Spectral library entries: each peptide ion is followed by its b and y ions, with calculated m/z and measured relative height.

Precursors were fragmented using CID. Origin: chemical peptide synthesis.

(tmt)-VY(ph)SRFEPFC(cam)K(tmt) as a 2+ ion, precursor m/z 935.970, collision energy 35
329.239|5 [b1]
376.276|22 [y1]
536.306|12 [y2]
546.260|3 [b6(2+)]
572.268|6 [b2]
606.823|1 [y7(2+)]
650.339|2 [y8(2+)]
659.300|3 [b3]
668.320|1 [b8(2+)]
683.375|3 [y3]
748.336|6 [b9(2+)]
771.854|5 [y9(2+)]
780.428|100 [y4]
815.401|11 [b4]
909.470|21 [y5]
962.470|8 [b5]
1056.539|16 [y6]
1091.512|67 [b6]
1188.565|2 [b7]
1212.640|6 [y7]
1299.672|7 [y8]
1335.634|7 [b8]
1495.664|5 [b9]
1542.701|5 [y9]

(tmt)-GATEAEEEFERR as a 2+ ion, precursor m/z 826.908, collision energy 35
287.192|2 [b1]
331.220|20 [y2]
358.229|5 [b2]
433.212|2 [y6(2+)]
459.276|5 [b3]
460.263|3 [y3]
533.252|2 [y8(2+)]
588.319|35 [b4]
607.331|21 [y4]
648.297|3 [y10(2+)]
659.356|9 [b5]
683.815|6 [y11(2+)]
736.374|21 [y5]
739.852|39 [b11(2+)]
788.399|59 [b6]
865.416|21 [y6]
917.441|32 [b7]
994.459|2 [y7]
1046.484|33 [b8]
1065.496|23 [y8]
1193.552|8 [b9]
1194.539|8 [y9]
1295.586|3 [y10]
1322.595|56 [b10]
1366.623|2 [y11]
1478.696|100 [b11]

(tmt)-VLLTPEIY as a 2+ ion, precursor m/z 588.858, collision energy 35
295.165|11 [y2]
329.239|11 [b1]
442.323|39 [b2]
521.261|100 [y4]
555.407|33 [b3]
622.308|17 [y5]
656.454|94 [b4]
735.392|6 [y6]
882.550|83 [b6]
995.634|33 [b7]

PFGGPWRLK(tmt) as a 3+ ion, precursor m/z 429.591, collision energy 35
245.128|8 [b2]
302.150|1 [b3]
359.171|1 [b4]
376.276|2 [y1]
399.706|2 [b7(2+)]
464.800|6 [y5(2+)]
489.360|1 [y2]
493.311|8 [y6(2+)]
521.822|100 [y7(2+)]
595.356|83 [y8(2+)]

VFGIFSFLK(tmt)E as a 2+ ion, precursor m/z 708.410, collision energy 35
247.144|8 [b2]
304.166|17 [b3]
417.250|20 [b4]
500.289|4 [y6(2+)]
505.318|73 [y2]
556.831|3 [y7(2+)]
564.318|23 [b5]
585.342|23 [y8(2+)]
618.402|61 [y3]
634.884|100 [b9(2+)]
651.350|11 [b6]
658.876|7 [y9(2+)]
765.471|33 [y4]
798.419|20 [b7]
852.503|53 [y5]
911.503|27 [b8]
999.571|79 [y6]
1112.655|3 [y7]
1169.677|9 [y8]

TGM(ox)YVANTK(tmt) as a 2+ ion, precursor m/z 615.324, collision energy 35
306.112|6 [b3]
376.276|26 [y1]
462.771|2 [y6(2+)]
469.175|13 [b4]
477.323|22 [y2]
536.289|9 [y7(2+)]
564.800|4 [y8(2+)]
568.244|63 [b5]
591.366|45 [y3]
639.281|17 [b6]
662.403|100 [y4]
753.324|6 [b7]
761.472|22 [y5]
854.371|6 [b8]
924.535|13 [y6]
1071.571|1 [y7]

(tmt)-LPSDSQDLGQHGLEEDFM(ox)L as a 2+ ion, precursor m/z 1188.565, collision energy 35
343.254|9 [b1]
527.339|3 [b3]
642.366|65 [b4]
704.357|9 [b11(2+)]
732.868|18 [b12(2+)]
789.410|24 [b13(2+)]
799.318|3 [y6]
824.370|3 [y14(2+)]
853.931|41 [b14(2+)]
857.457|12 [b6]
912.402|3 [y7]
918.452|29 [b15(2+)]
925.399|9 [y16(2+)]
969.423|9 [y8]
972.484|100 [b7]
975.966|94 [b16(2+)]
1017.441|18 [y18(2+)]
1049.500|74 [b17(2+)]
1085.568|32 [b8]
1106.482|26 [y9]
1123.018|71 [b18(2+)]
1142.589|21 [b9]
1270.648|50 [b10]
1291.562|15 [y11]
1404.646|38 [y12]
1407.707|41 [b11]
1464.728|6 [b12]
1519.673|6 [y13]
1577.812|12 [b13]
1706.855|6 [b14]
1734.764|24 [y15]
1950.924|3 [b16]

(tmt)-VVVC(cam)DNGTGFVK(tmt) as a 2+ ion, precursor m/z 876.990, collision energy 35
329.239|53 [b1]
376.276|56 [y1]
428.307|65 [b2]
475.344|24 [y2]
476.277|10 [y7(2+)]
527.375|51 [b3]
533.790|1 [y8(2+)]
622.413|26 [y3]
663.340|4 [y10(2+)]
679.434|33 [y4]
687.406|16 [b4]
712.874|3 [y11(2+)]
780.482|9 [y5]
802.433|100 [b5]
837.503|30 [y6]
916.476|9 [b6]
951.546|72 [y7]
973.497|11 [b7]
1066.573|20 [y8]
1074.545|14 [b8]
1131.567|4 [b9]
1226.604|21 [y9]
1278.635|12 [b10]
1325.672|14 [y10]
1377.703|9 [b11]
1424.740|8 [y11]

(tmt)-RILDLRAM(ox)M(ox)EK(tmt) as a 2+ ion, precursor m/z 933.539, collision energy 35
376.276|5 [y1]
386.271|2 [b1]
612.439|3 [b3]
727.466|100 [b4]
745.905|8 [b10(2+)]
840.550|2 [b5]
996.652|2 [b6]
1139.611|51 [y7]
1490.802|3 [b10]

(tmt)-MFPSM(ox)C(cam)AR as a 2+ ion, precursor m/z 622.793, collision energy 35
361.211|67 [b1]
508.279|100 [b2]
737.307|67 [y6]
884.375|33 [y7]

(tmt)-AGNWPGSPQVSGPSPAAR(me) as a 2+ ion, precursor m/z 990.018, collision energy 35
301.207|2 [b1]
358.229|2 [b2]
428.262|4 [y4]
472.272|32 [b3]
515.294|1 [y5]
540.793|2 [y11(2+)]
612.346|6 [y6]
658.351|45 [b4]
661.347|4 [y14(2+)]
669.368|11 [y7]
754.386|5 [y15(2+)]
755.404|2 [b5]
756.400|22 [y8]
812.425|8 [b6]
839.918|2 [y17(2+)]
855.468|8 [y9]
899.457|35 [b7]
1080.580|41 [y11]
1124.569|10 [b9]
1167.612|8 [y12]
1223.637|14 [b10]
1224.633|17 [y13]
1310.669|9 [b11]
1321.686|100 [y14]
1367.691|6 [b12]
1507.765|8 [y15]
1551.775|5 [b14]
1621.808|3 [y16]
1678.830|5 [y17]
1719.865|2 [b16]
1790.902|3 [b17]

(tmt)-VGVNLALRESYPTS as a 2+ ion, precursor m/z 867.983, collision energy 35
304.150|8 [y3]
329.239|11 [b1]
386.260|10 [b2]
467.214|4 [y4]
485.328|10 [b3]
512.259|1 [y9(2+)]
526.843|16 [b8(2+)]
568.801|3 [y10(2+)]
591.364|20 [b9(2+)]
599.371|23 [b4]
625.822|5 [y11(2+)]
634.880|37 [b10(2+)]
675.357|4 [y12(2+)]
683.288|3 [y6]
703.867|3 [y13(2+)]
712.456|19 [b5]
716.411|100 [b11(2+)]
764.938|32 [b12(2+)]
783.493|31 [b6]
815.462|89 [b13(2+)]
839.389|48 [y7]
896.577|18 [b7]
952.473|11 [y8]
1023.511|22 [y9]
1052.678|5 [b8]
1136.595|13 [y10]
1181.720|4 [b9]
1250.638|25 [y11]
1268.752|9 [b10]
1349.706|8 [y12]
1406.727|39 [y13]
1431.816|40 [b11]

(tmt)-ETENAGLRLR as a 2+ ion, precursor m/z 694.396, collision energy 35
288.203|15 [y2]
359.213|48 [b1]
400.248|12 [y7(2+)]
444.304|8 [y3]
460.260|15 [b2]
515.294|92 [y9(2+)]
550.799|48 [b8(2+)]
557.388|5 [y4]
589.303|90 [b3]
607.341|100 [b9(2+)]
614.410|22 [y5]
703.346|22 [b4]
774.383|18 [b5]
799.490|67 [y7]
831.405|22 [b6]
928.532|10 [y8]
944.489|22 [b7]
1029.580|48 [y9]
1100.590|30 [b8]
1213.674|58 [b9]